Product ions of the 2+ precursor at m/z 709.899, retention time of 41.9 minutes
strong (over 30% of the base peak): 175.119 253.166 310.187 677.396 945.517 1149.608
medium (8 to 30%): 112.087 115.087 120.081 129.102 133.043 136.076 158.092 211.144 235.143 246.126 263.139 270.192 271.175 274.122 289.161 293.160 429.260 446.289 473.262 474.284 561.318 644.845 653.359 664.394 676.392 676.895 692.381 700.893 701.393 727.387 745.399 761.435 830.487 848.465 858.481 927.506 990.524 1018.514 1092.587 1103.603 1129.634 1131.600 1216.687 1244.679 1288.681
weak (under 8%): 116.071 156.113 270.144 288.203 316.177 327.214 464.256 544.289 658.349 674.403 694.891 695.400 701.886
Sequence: LRGFPSSIC[+57.0215]LLR [very high]
Theoretical neutral mass: 1417.7864 Da
Share of listed intensity explained: 73%
Bond coverage: 11 of 11
Precursor neutral mass: 1417.783 Da
Stretches of unproven order: none
Fragment annotation: 112.087 = imm R-NH3; 120.081 = imm F; 133.043 = imm C(cam); 158.092 = y1-NH3; 175.119 = y1; 246.126 = int. IC[+57.0215]-CO; 253.166 = b2-NH3; 270.192 = b2; 271.175 = y2-NH3; 274.122 = int. IC[+57.0215]; 288.203 = y2; 310.187 = b3-NH3; 327.214 = b3; 446.289 = a4; 464.256 = y8-H2O++; 473.262 = y8++; 474.284 = b4; 544.289 = y4-NH3; 561.318 = y4; 644.845 = y11-NH3++; 653.359 = y11++; 674.403 = y5; 700.893 = precursor-H2O++; 701.393 = precursor-NH3++; 727.387 = b7-H2O; 745.399 = b7; 761.435 = y6; 830.487 = a8; 848.465 = y7; 858.481 = b8; 927.506 = y8-H2O; 945.517 = y8; 990.524 = a9; 1018.514 = b9; 1092.587 = y9; 1103.603 = a10; 1131.600 = b10; 1149.608 = y10; 1216.687 = a11; 1244.679 = b11; 1288.681 = y11-NH3

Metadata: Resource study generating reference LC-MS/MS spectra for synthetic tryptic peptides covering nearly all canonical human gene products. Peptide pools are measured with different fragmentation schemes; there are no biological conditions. Precursor fragmentation: HCD. No biological sample was used; the peptides were synthesised.